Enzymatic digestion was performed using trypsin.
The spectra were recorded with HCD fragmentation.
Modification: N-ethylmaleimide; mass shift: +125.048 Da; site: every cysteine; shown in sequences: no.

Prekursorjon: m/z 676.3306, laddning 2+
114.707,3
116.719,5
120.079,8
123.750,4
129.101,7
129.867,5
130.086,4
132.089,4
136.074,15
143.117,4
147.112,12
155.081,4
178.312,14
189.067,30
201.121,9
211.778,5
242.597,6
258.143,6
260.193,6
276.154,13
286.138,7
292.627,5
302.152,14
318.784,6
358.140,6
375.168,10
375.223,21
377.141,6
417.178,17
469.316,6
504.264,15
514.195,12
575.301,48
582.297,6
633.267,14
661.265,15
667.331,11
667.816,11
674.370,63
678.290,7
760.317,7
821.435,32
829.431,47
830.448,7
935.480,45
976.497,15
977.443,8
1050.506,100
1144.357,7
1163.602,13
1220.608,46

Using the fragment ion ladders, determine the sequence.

The precursor appears at m/z 676.3306 with charge 2+; its neutral mass is 1350.647 Da.

y series, read from the C-terminus, beginning at water plus a proton (19.018):
y1 147.112: +128.094 = K
y2 276.154: +129.042 = E
y3 375.223: +99.069 = V
y4 504.264: +129.041 = E
y5 575.301: +71.037 = A
y6 674.370: +99.069 = V
y7 821.435: +147.065 = F
y8 935.480: +114.045 = N
y9 1050.506: +115.026 = D
y11 1220.608: +170.102 = a gap, perhaps A + V, or G + L/I
Subtracting the last y ion from MH+: 131.05 = M

Reading the b ions from the N-terminus, with a proton (1.007) as the start:
b2 189.067: +188.060 = a gap, perhaps G + M, or S + T
b3 302.152: +113.085 = L/I
b4 417.178: +115.026 = D
b6 678.290: +261.112 = a gap, perhaps F + N
b(n) 977.443: +299.153 = a gap, perhaps L/I + W
End of the b ladder to MH+ - H2O: 356.20 = a stretch of undetermined residues

Between the cleavages of b 189.067 and y 1220.608, by the precursor mass: 57.01 = G

With a calculated mass of 1350.649 Da, MGIDNFVAEVEK is the matched peptide. These steps cannot tell L from I.

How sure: secure
Marked peaks:
| m/z | ion |
|---|---|
| 147.11 | y(1) |
| 276.15 | y(2) |
| 375.22 | y(3) |
| 504.26 | y(4) |
| 575.30 | y(5) |
| 674.37 | y(6) |
| 821.44 | y(7) |
| 935.48 | y(8) |
| 1050.51 | y(9) |
| 582.30 | y(10)++ |
| 1220.61 | y(11) |
| 189.07 | b(2) |
| 302.15 | b(3) |
| 417.18 | b(4) |
| 678.29 | b(6) |
| 977.44 | b(9) |
| 129.10 | y(1)-H2O |
| 130.09 | y(1)-NH3 |
| 258.14 | y(2)-H2O |
| 514.20 | b(5)-NH3 |
| 661.27 | b(6)-NH3 |
| 667.82 | precursor-NH3++ |
| 286.14 | int(GID) |
| 377.14 | int(DNF) |
| 120.08 | imm(F) |